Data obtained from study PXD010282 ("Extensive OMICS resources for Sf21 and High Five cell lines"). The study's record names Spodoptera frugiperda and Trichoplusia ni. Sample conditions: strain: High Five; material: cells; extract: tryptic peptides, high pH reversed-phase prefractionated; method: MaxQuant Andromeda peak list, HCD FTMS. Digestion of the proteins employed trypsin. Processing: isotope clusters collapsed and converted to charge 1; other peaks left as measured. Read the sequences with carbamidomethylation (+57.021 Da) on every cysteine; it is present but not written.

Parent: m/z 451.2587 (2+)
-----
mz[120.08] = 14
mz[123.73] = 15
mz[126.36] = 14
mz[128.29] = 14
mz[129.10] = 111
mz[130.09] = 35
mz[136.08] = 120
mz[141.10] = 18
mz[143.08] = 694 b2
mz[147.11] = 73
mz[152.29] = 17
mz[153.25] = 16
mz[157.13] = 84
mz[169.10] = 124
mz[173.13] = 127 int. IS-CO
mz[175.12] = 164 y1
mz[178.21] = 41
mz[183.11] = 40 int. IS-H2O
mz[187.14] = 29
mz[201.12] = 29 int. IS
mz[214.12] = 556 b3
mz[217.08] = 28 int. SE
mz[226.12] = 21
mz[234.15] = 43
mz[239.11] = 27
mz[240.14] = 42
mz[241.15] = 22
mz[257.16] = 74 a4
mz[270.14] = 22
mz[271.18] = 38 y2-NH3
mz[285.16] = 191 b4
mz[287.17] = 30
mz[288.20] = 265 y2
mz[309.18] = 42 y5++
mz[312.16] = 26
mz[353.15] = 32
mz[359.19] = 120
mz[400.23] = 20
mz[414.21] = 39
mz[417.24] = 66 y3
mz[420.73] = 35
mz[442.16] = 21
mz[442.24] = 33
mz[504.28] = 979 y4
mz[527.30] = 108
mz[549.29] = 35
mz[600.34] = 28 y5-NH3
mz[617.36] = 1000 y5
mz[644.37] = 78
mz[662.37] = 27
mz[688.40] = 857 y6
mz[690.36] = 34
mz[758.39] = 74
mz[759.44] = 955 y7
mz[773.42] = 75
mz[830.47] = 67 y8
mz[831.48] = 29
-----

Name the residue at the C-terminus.
It is arginine (R).

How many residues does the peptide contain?
The peptide is 9 residues long.

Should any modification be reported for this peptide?
Nope.

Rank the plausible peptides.
* AAAAISELR (0.99)

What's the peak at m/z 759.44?
The identity of the m/z 759.44 peak is y7: the last 7 residues (AAISELR), charge 1+.

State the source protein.
Ragulator complex protein LAMTOR1 (LOC118271077, A0A9R0DRJ6, Spodoptera frugiperda), residues 160 to 168.